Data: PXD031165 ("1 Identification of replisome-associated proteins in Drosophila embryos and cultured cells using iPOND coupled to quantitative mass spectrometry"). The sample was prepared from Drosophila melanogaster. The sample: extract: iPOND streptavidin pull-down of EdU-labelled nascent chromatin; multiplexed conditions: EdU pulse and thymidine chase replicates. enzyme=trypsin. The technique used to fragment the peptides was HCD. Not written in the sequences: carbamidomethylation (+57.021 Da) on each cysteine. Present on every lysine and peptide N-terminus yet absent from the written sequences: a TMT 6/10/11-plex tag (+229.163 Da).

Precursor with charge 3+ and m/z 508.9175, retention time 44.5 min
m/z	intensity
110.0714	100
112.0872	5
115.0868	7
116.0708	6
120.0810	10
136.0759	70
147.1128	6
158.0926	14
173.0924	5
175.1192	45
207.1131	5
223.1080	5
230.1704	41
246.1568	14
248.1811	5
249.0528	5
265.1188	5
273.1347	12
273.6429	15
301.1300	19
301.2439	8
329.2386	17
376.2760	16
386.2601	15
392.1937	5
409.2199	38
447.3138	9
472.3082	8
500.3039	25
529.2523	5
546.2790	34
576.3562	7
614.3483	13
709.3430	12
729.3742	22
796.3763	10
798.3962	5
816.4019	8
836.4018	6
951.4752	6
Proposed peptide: VGNNDSYHYAR, 99%
Modified residues: only the fixed ones
Formula: C63[13C]4H98N19[15N]O21
Theoretical neutral mass: 1523.7320 Da
Intensity explained: 84%
Measured neutral mass: 1523.731 Da
Order taken from the database: none
Peak assignments: y1 (175.1192), y2 (246.1568), y3 (409.2199), y4 (546.2790), y4^2 (273.6429), y5 (709.3430), y6 (796.3763), b1 (329.2386), b2 (386.2601), b3 (500.3039), b4 (614.3483), b5 (729.3742), b6 (816.4019), y1-17 (158.0926), y3-17 (392.1937), y4-17 (529.2523), b6-18 (798.3962), a1 (301.2439), a3 (472.3082), internal-YH-28 (273.1347), internal-YH (301.1300), immonium H (110.0714), immonium R-17 (112.0872), immonium Y (136.0759), cleaved tag (230.1704)